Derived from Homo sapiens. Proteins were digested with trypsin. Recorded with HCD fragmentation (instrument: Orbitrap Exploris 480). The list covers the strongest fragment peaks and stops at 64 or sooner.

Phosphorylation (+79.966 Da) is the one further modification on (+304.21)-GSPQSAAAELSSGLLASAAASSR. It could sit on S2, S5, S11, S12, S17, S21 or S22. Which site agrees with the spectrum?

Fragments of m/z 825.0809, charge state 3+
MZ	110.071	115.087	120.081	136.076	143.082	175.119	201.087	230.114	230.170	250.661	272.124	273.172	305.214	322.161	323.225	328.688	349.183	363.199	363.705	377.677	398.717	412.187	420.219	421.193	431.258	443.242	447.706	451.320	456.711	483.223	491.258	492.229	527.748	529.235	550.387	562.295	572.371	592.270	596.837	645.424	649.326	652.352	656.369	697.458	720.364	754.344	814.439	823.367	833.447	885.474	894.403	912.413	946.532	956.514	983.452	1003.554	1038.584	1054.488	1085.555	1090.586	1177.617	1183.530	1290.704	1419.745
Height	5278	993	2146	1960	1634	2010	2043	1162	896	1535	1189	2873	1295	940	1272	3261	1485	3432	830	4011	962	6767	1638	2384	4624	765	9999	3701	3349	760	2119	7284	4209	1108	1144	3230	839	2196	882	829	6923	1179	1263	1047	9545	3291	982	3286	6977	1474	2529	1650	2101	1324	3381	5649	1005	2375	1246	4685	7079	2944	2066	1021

The peptide is (+304.21)-GS(+79.97)PQSAAAELSSGLLASAAASSR, with the modification on S2. There is a fit between b2 at 529.235 and b4 at 754.344 and S2, and none between b2 at 529.235 and b4 at 754.344 and S5. Checked against b4 at 754.344, b7 at 983.452 and y13 at 1177.617: S2 fits, no fit for S11. A modification at S2 accounts for b7 at 983.452, y12 at 1090.586 and y13 at 1177.617, whereas one at S12 does not.

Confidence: 99%
Annotated peaks: 175.119 -> y1 | 349.183 -> y3 | 420.219 -> y4 | 491.258 -> y5 | 562.295 -> y6 | 649.326 -> y7 | 720.364 -> y8 | 833.447 -> y9 | 946.532 -> y10 | 1003.554 -> y11 | 1090.586 -> y12 | 1177.617 -> y13 | 1290.704 -> y14 | 1419.745 -> y15 | 529.235 -> b2 | 754.344 -> b4 | 912.413 -> b6 | 983.452 -> b7 | 1054.488 -> b8 | 1183.530 -> b9 | 431.258 -> b2-98 | 656.369 -> b4-98 | 823.367 -> b5-18 | 814.439 -> b6-98 | 894.403 -> b6-18 | 885.474 -> b7-98 | 956.514 -> b8-98 | 1085.555 -> b9-98 | 115.087 -> int. AA-28 | 143.082 -> int. AA | 201.087 -> int. AE | 230.114 -> int. SAA | 272.124 -> int. AAE | 305.214 -> tag ion